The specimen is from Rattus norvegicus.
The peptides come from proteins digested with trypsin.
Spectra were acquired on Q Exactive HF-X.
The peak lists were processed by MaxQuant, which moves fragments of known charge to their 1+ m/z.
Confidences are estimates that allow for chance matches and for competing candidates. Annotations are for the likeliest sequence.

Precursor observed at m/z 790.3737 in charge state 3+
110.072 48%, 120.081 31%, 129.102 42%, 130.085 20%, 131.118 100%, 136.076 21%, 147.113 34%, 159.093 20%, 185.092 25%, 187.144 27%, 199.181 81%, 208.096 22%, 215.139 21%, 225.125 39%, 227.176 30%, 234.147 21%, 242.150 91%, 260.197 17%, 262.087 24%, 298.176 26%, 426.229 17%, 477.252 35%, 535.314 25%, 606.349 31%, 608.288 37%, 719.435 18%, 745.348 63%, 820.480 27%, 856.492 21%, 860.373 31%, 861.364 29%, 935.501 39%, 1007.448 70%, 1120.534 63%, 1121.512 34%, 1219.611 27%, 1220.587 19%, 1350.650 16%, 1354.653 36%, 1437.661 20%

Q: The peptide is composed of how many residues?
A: The peptide has 20 residues.

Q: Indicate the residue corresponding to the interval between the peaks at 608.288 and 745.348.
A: The difference is 137.060, which corresponds to histidine (H), residue mass 137.059.

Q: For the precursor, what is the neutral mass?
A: 2368.099 Da. Working: subtract the proton mass 1.00728 from the m/z, then multiply by 3.

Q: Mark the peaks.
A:
- imm(H), 110.072
- imm(F), 120.081
- y1-H2O, 129.102
- y1-NH3, 130.085
- y1, 147.113
- int. TL-CO, 187.144
- int. TL, 215.139
- b2-NH3, 225.125
- b2, 242.150
- y2, 260.197
- int. TC(+57.02), 262.087
- b4-H2O, 426.229
- y4, 477.252
- y5, 608.288
- y6, 745.348
- y7, 860.373
- y8, 1007.448
- y9, 1120.534
- y10, 1219.611
- y11, 1350.650
- y12, 1437.661

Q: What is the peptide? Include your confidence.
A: LQTTLTC(+57.02)NSMVLFDHMGC(+57.02)LK
Estimated confidence: 99%

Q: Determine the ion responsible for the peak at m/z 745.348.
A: mz=745.348; ion=y6; description=the last 6 residues (HMGCLK), charge 1+